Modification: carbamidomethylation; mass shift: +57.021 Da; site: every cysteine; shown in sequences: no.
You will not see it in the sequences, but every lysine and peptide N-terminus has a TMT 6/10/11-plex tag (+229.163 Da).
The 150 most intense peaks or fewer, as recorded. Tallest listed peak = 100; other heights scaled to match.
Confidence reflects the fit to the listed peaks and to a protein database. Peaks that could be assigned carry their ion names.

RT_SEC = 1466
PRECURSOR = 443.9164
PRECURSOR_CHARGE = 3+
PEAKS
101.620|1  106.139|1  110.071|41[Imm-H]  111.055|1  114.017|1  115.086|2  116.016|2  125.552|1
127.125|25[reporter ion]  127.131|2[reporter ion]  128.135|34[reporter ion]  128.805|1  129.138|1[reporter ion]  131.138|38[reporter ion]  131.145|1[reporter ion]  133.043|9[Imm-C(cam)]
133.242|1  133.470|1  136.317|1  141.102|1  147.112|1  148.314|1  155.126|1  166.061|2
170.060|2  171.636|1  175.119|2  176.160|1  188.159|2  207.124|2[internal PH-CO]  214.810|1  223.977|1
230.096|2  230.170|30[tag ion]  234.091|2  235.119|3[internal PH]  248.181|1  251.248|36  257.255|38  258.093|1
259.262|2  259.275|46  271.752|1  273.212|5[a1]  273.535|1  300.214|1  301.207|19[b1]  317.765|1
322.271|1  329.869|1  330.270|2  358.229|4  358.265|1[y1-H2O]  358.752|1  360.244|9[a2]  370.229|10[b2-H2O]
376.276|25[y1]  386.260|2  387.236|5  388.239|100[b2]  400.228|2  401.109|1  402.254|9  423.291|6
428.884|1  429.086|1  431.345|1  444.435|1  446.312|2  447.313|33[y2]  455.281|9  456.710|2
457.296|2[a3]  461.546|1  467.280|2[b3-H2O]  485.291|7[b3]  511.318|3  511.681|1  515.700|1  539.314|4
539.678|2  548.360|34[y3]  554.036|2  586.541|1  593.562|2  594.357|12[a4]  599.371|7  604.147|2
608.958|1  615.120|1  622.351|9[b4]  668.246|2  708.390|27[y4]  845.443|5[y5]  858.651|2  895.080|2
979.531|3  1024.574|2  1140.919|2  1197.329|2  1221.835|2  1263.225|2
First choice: ASPHCTAK
Conf.: secure, 99%
PTMs: only the fixed ones
Monoisotopic mass: 1328.7277 Da
Precursor mass error: -0.2 ppm
Matched intensity: 65%
Bonds covered: 7 of 7
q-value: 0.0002
From protein: Ankyrin (MGAL_10B052103, A0A8B6H9A3)
Protein's organism: Mytilus galloprovincialis
Residues the ladder does not order: none

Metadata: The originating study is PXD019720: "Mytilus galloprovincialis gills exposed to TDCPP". Sampled organism(s): Mytilus galloprovincialis. Recorded for this sample: run type: fraction series; material: gills; mixed conditions: control, solvent control (acetone) and TDCPP 10 µg/L at 7 and 28 days; extract: high pH reversed-phase peptide fraction; fraction: fraction 7. Digestion: trypsin. Note that the instrument was LTQ Orbitrap Elite.